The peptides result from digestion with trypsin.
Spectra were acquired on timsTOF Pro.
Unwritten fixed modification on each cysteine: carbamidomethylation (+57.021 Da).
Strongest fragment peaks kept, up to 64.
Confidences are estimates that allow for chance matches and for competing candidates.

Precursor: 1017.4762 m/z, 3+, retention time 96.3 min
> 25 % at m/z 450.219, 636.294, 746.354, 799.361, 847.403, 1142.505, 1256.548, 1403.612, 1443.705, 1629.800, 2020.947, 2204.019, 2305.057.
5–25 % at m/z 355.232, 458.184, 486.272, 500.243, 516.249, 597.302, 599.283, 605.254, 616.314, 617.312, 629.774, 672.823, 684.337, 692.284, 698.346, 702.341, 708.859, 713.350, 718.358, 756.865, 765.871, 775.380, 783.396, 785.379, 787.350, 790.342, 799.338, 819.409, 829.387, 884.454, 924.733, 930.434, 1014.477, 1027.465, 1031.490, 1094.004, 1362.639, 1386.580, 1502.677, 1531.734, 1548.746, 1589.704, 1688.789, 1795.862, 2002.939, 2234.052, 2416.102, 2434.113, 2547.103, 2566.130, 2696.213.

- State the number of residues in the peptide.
  A total of 26 residues.

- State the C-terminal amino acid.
  Lysine (K)

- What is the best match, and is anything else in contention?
  LLQMMETPSPFSVSVFNDEVYWSDTK
Match confidence: 99%

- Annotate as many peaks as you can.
  355.23 (b3); 450.22 (y4); 458.18 (int(NDEV)); 486.27 (b4); 617.31 (b5); 636.29 (y5); 718.36 (a6); 746.35 (b6); 799.36 (y6); 819.41 (a7); 829.39 (b7-H2O); 847.40 (b7); 1014.48 (b9-NH3); 1027.47 (y8); 1031.49 (b9); 1094.00 (y19-NH3(2+)); 1142.51 (y9); 1256.55 (y10); 1362.64 (b12); 1386.58 (y11-NH3); 1403.61 (y11); 1443.71 (b13-H2O); 1502.68 (y12); 1531.73 (b14-NH3); 1548.75 (b14); 1589.70 (y13); 1629.80 (b15-H2O); 1688.79 (y14); 2204.02 (y19); 2234.05 (b20-H2O); 2305.06 (y20); 2416.10 (y21-H2O); 2434.11 (y21); 2547.10 (y22-H2O); 2696.21 (y23)

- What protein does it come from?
  Low-density lipoprotein receptor related-protein 13 (LOC109099838, A0A8C2DH72, Cyprinus carpio), residues 765 to 790; it is shared, with other genes numbering 4.

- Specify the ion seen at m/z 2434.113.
  The ion at m/z 2434.113 is y21, corresponding to the last 21 residues (ETPSPFSVSVFNDEVYWSDTK), charge 1+.